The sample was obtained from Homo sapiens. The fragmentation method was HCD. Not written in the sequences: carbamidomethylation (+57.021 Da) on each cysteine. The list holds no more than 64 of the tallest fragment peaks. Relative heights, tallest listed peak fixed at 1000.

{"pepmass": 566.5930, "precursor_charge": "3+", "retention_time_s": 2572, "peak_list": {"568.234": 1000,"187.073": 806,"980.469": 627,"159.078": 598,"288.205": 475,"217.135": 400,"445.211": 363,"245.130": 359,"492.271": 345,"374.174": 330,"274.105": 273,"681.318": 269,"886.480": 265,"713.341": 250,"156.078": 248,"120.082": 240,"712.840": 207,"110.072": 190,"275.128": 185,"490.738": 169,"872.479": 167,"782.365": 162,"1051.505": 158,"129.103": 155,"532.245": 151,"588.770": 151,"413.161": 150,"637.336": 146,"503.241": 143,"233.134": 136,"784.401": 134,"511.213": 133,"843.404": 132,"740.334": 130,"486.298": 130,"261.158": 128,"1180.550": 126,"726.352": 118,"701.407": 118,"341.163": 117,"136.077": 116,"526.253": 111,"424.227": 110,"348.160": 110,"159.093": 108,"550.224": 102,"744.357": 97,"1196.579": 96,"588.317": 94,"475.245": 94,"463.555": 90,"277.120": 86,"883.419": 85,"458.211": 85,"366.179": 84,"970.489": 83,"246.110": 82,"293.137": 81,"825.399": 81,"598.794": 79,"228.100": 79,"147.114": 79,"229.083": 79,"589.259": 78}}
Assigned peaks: 156.078 y1; 293.137 y2; 511.213 y4; 568.234 y5; 681.318 y6; 341.163 y6²⁺; 782.365 y7; 883.419 y8; 980.469 y9; 490.738 y9²⁺; 1051.505 y10; 526.253 y10²⁺; 1180.550 y11; 712.840 y13²⁺; 187.073 b2; 274.105 b3; 275.128 y2-H2O; 550.224 y5-H2O; 159.078 a2; 246.110 a3; 217.135 PF-CO internal; 245.130 PF internal; 277.120 FE internal; 348.160 FEA internal; 374.174 PFE internal; 413.161 GSMH internal; 445.211 PFEA internal; 110.072 Imm-H; 120.082 Imm-F; 713.341 y13²⁺ 13C
First choice: DASPFEAPTTLGSMHH (confidence 99%)
PTMs: none | Formula: C73H108N20O25S | Theoretical neutral mass: 1696.7515 Da | Error: +3.3 ppm | Share of listed intensity explained: 64% | Taxon: Homo sapiens | Measured neutral mass: 1696.757 Da | Order taken from the database: D1-A2, P4-F5, S13-M14